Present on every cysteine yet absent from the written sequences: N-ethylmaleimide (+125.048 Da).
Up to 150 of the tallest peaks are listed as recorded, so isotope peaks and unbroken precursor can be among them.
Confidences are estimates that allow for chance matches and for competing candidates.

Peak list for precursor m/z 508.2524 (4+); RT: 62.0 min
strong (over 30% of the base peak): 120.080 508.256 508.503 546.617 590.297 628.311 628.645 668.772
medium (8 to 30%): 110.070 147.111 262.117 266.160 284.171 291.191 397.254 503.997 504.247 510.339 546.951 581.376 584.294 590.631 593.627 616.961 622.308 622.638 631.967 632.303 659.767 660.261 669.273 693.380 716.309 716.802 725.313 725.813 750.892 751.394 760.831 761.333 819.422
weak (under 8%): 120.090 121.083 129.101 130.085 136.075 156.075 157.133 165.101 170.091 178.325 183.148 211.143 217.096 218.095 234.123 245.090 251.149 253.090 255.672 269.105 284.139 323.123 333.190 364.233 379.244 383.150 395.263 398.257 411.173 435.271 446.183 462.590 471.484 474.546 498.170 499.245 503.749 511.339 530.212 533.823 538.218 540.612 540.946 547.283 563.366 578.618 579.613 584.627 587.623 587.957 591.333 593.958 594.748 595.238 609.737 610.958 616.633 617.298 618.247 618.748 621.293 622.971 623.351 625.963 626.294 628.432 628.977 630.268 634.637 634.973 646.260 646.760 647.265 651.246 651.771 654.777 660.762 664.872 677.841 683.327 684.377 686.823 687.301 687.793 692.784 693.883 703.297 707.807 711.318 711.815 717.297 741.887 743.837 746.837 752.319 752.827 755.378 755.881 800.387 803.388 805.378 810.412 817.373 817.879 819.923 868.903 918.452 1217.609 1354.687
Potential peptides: {"FNMHDGFDRDTLALLHK": "near certain"}
Mods: none | Formula: C90H136N26O26S | Error: -1.7 ppm | Bond coverage: 15 of 16 | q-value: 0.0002 | Order taken from the database: R9-D10
Interpreted peaks: imm H at 110.070; imm F at 120.080; imm F isotope at 121.083; y(1)-H2O at 129.101; y(1)-NH3 at 130.085; y(1) at 147.111; a(2) at 234.123; b(2)-NH3 at 245.090; int. LH at 251.149; int. HD at 253.090; y(4)(2+) at 255.672; b(2) at 262.117; y(2)-H2O at 266.160; int. MH at 269.105; y(2) at 284.171; y(5)(2+) at 291.191; b(5)(2+) at 323.123; int. LLH at 364.233; y(3)-H2O at 379.244; int. NMH at 383.150; y(3) at 397.254; y(3) isotope at 398.257; int. ALLH at 435.271; b(11)(3+) at 446.183; y(12)(3+) at 462.590; y(16)(4+) at 471.484; parent-H2O(4+) at 503.749; parent-NH3(4+) at 503.997; parent-NH3(4+) isotope at 504.247; y(4) at 510.339; y(4) isotope at 511.339; b(4) at 530.212; y(9)(2+) at 533.823; y(14)(3+) at 546.617; y(14)(3+) isotope at 546.951; y(14)(3+) 2nd isotope at 547.283; y(5) at 581.376; y(15)(3+) at 590.297; y(15)(3+) isotope at 590.631; y(10)(2+) at 591.333; b(10)-NH3(2+) at 609.737; b(10)(2+) at 618.247; b(10)(2+) isotope at 618.748; y(16)(3+) at 628.311; y(16)(3+) isotope at 628.645; y(16)(3+) 2nd isotope at 628.977; b(11)-H2O(2+) at 659.767; b(11)-NH3(2+) at 660.261; b(11)-NH3(2+) isotope at 660.762; y(11)(2+) at 664.872; b(11)(2+) at 668.772; b(11)(2+) isotope at 669.273; y(12)-H2O(2+) at 684.377; y(12)(2+) at 693.380; y(12)(2+) isotope at 693.883; b(12)-H2O(2+) at 716.309; b(12)-NH3(2+) at 716.802; b(12)(2+) at 725.313; b(12)(2+) isotope at 725.813; y(13)-H2O(2+) at 741.887; y(13)(2+) at 750.892; y(13)(2+) isotope at 751.394; b(13)-NH3(2+) at 752.319; b(13)-NH3(2+) isotope at 752.827; b(13)(2+) at 760.831; b(13)(2+) isotope at 761.333; y(14)-H2O(2+) at 810.412; b(14)(2+) at 817.373; b(14)(2+) isotope at 817.879; y(14)(2+) at 819.422; y(14)(2+) isotope at 819.923

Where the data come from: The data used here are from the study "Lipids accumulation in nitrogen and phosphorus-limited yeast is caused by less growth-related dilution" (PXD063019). The study covers Yarrowia lipolytica and Rhodotorula toruloides. Sample details: strain: IFO0880; material: cells; method: label-free data-dependent acquisition, Orbitrap Fusion Lumos. Proteolysis was carried out with trypsin. Fragmented by HCD.